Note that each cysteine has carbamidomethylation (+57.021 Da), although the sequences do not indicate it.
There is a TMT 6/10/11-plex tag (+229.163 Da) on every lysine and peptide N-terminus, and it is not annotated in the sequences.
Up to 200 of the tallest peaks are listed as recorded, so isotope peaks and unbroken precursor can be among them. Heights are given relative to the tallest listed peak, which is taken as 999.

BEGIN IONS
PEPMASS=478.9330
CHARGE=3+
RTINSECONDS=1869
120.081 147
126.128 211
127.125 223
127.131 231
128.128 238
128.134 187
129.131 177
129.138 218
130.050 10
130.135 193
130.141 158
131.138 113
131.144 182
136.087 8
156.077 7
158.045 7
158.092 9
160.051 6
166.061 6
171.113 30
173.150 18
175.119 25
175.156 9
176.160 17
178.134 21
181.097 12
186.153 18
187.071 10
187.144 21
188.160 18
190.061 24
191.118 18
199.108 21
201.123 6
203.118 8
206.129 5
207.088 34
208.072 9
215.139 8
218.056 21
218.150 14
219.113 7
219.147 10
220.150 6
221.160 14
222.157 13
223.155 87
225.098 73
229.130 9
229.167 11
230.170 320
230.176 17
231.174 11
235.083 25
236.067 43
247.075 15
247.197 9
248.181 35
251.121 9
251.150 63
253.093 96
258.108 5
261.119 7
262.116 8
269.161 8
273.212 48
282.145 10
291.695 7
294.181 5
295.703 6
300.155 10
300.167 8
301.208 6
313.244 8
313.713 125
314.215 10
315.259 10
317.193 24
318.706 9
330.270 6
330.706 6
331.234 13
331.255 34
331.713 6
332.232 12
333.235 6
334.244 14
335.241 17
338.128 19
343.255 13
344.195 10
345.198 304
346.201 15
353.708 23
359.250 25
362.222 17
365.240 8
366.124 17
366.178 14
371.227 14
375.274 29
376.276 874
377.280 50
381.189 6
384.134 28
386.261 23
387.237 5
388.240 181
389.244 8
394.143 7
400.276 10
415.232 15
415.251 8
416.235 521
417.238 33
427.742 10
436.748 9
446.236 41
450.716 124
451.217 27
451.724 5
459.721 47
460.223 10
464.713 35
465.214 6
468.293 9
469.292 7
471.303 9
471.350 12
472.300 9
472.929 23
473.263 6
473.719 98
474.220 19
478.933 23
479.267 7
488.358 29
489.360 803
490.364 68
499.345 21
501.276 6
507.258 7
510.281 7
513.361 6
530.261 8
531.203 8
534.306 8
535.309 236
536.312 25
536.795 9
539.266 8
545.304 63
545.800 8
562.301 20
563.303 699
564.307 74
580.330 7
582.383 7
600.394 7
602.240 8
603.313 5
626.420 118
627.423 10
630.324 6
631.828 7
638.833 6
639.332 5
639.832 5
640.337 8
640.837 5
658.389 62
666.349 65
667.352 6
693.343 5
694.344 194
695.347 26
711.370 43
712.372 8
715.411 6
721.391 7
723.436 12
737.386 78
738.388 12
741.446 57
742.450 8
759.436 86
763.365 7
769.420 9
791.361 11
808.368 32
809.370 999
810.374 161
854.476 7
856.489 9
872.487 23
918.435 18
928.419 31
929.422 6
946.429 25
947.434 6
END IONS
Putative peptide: DAFMDHLK
Estimated probability: 0.99
Molecular formula: C59[13C]8H105N13[15N]2O17S
Error: +2.0 ppm
Share of listed intensity explained: 82%
Backbone bonds with an ion: 7 of 7
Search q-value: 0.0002
Annotated peaks: b5+ (809.37); y1+ (376.28); y2+ (489.36); b3+ (563.30); b2+ (416.24); cleaved tag (230.17); b1+ (345.20); reporter (128.13); a3+ (535.31); reporter (127.13); reporter (127.13); reporter (129.14); reporter (126.13); b4+ (694.34); reporter (130.14); reporter (128.13); reporter (131.14); a2+ (388.24); reporter (129.13); b5+ isotope (810.37); reporter (130.14); Imm-F (120.08); y3++ (313.71); y3+ (626.42); reporter (131.14); b6++ (473.72); DH internal (253.09); HL-CO internal (223.16); b3+ isotope (564.31); DH-CO internal (225.10); y2+ isotope (490.36); a4+ (666.35); HL internal (251.15); y4+ (741.45); y1+ isotope (377.28); b6-H2O++ (464.71); b2+ isotope (417.24); b6-H2O+ (928.42); MDH internal (384.13); b4+ isotope (695.35); b6+ (946.43); y1-NH3+ (359.25); a3+ isotope (536.31); precursor-H2O+++ (472.93); y5+ (872.49); precursor+++ (478.93); b6++ isotope (474.22); AF-CO internal (191.12); a6+ (918.44); y4-H2O++ (362.22); b1+ isotope (346.20); MD internal (247.08); y4++ (371.23); DHL internal (366.18); y2-H2O+ (471.35); y4-H2O+ (723.44); b5-H2O+ (791.36); cleaved tag isotope (231.17); y5-H2O++ (427.74); y3+ isotope (627.42); y3++ isotope (314.22); y5++ (436.75); y7-H2O++ (536.80); b7++ (530.26); FMDH internal (531.20); a2+ isotope (389.24); y4+ isotope (742.45); FMD internal (394.14); y6++ (510.28); AF internal (219.11); precursor+++ isotope (479.27); y5-H2O+ (854.48); y6-H2O++ (501.28); a4+ isotope (667.35); b6-H2O++ isotope (465.21); precursor-H2O+++ isotope (473.26); b6+ isotope (947.43); b6-H2O+ isotope (929.42)

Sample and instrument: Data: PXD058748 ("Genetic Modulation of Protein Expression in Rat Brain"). Taxonomy: Rattus norvegicus. Sample details: material: whole brain. Proteins were subjected to digestion with trypsin. Measured on Orbitrap Fusion (HCD).